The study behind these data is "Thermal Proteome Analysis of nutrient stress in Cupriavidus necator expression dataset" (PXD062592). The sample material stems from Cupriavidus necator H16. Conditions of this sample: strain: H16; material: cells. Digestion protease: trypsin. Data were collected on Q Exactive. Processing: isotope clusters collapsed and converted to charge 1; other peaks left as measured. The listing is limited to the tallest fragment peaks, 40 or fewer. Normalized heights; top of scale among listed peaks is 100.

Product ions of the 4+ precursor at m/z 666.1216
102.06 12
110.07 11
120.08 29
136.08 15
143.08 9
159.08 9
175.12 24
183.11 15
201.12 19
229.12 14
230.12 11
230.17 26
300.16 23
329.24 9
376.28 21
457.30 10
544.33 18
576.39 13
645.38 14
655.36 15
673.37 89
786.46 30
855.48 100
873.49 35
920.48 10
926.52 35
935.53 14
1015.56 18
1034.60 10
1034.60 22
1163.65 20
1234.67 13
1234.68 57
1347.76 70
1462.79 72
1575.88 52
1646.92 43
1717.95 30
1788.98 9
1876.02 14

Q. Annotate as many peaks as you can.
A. y1 +R at 175.12, y6 at 935.53, y7 +V at 1034.60, y8 +E at 1163.65, y9 +A at 1234.68, y10 +I at 1347.76, y11 +D at 1462.79, y12 +L at 1575.88, y13 +A at 1646.92, y14 +A at 1717.95, y15 +A at 1788.98, y16 +S at 1876.02, b1 +(tmt)-V at 329.24, b3 +AG at 457.30, b4 +S at 544.33, b5 +E at 673.37, b6 +I at 786.46, b7 +S at 873.49, b9 +AA at 1015.56, b5-H2O at 655.36, b7-H2O at 855.48, b8-H2O at 926.52, a5 at 645.38, int AA at 143.08, int SA at 159.08, int IS-H2O at 183.11, int IS at 201.12, int LD at 229.12, int SAA at 230.12, int ALD at 300.16, imm E at 102.06, intact tag at 230.17

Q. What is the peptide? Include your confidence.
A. (tmt)-VAGSEISAAALDIAEVATAC(cam)K(tmt)R (prob. 0.99)